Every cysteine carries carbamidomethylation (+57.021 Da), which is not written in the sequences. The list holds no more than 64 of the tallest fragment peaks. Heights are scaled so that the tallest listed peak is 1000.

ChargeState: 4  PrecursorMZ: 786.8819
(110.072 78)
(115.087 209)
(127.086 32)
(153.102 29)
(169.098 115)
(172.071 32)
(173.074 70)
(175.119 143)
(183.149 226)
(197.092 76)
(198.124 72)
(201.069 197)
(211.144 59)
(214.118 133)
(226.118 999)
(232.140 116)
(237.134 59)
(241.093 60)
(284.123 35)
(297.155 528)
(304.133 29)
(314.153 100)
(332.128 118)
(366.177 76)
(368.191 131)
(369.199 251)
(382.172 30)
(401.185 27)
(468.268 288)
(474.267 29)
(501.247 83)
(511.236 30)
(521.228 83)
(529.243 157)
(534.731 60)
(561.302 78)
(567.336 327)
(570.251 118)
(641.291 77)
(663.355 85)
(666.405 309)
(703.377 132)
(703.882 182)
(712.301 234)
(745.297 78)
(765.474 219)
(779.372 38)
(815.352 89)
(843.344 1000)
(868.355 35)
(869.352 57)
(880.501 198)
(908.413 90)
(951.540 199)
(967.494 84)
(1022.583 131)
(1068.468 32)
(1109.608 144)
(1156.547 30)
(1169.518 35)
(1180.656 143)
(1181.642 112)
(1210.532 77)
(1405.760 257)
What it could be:
* (ac)-PADSGWMPQAAPCLSGAPQASAADVVVVHGR [90%]
Modified residues: acetylation on the N-terminus | Formula: C135H210N40O43S2 | Backbone bonds with an ion: 13 of 30 | Protein's organism: Homo sapiens
Matched peaks:
mz,ion
110.072,imm(H)
175.119,y1
226.118,internal GAP
232.140,y2
297.155,internal PQA
368.191,internal PQAA
369.199,y3
468.268,y4
567.336,y5
666.405,y6
703.377,y14(2+)
703.882,y14(2+) 13C
765.474,y7
880.501,y8
951.540,y9
1022.583,y10
1109.608,y11
1180.656,y12
1405.760,y14

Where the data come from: Sample origin: Homo sapiens. The fragmentation method was HCD.